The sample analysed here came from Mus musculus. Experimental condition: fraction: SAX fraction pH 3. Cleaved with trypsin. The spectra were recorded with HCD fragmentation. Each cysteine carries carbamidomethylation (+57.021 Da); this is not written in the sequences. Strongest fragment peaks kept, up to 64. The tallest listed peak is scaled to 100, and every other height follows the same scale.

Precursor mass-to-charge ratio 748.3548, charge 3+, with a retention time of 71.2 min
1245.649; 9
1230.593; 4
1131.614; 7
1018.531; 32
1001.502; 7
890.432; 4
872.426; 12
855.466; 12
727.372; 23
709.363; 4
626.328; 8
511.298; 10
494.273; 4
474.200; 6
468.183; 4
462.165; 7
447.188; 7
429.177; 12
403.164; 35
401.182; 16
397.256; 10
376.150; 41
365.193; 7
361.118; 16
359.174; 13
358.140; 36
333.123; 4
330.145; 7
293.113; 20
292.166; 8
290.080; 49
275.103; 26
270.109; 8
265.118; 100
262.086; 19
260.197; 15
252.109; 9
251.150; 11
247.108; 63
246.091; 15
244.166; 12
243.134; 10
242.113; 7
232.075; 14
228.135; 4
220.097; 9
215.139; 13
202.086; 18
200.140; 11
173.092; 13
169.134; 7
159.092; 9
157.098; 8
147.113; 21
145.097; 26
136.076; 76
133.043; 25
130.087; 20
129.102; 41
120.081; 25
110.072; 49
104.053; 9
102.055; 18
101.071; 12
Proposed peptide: EYTACELMNIYKTDNHLK, 99%
PTMs: only the fixed ones; Chemical formula: C97H151N25O32S2; Precursor error: +1.2 ppm; Cleavages seen: 11 of 17; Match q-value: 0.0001; Source protein: Phenylalanine--tRNA ligase beta subunit (Farsb, Q9WUA2); Precursor neutral mass: 2242.043 Da
Peaks accounted for:
  102.06 a(1)
  104.05 imm. M
  110.07 imm. H
  129.10 y(1)-18
  130.09 y(1)-17
  133.04 imm. C(cam)
  136.08 imm. Y
  145.10 internal-TA-28
  147.11 y(1)
  173.09 internal-TA
  200.14 internal-NI-28
  215.14 internal-EL-28
  228.14 internal-NI
  232.08 internal-AC
  243.13 internal-EL
  246.09 internal-MN
  251.15 internal-HL
  252.11 internal-NH
  260.20 y(2)
  262.09 internal-CE-28
  265.12 a(2)
  275.10 b(2)-18
  290.08 internal-CE
  292.17 internal-YK
  293.11 b(2)
  333.12 internal-TAC
  359.17 internal-LMN
  361.12 internal-ACE
  365.19 internal-NHL
  376.15 b(3)-18
  397.26 y(3)
  403.16 internal-CEL
  447.19 b(4)-18
  462.17 internal-TACE
  468.18 internal-TDNH
  474.20 internal-ACEL
  494.27 y(4)-17
  511.30 y(4)
  626.33 y(5)
  709.36 y(6)-18
  727.37 y(6)
  855.47 y(7)
  1001.50 y(8)-17
  1018.53 y(8)
  1131.61 y(9)
  1245.65 y(10)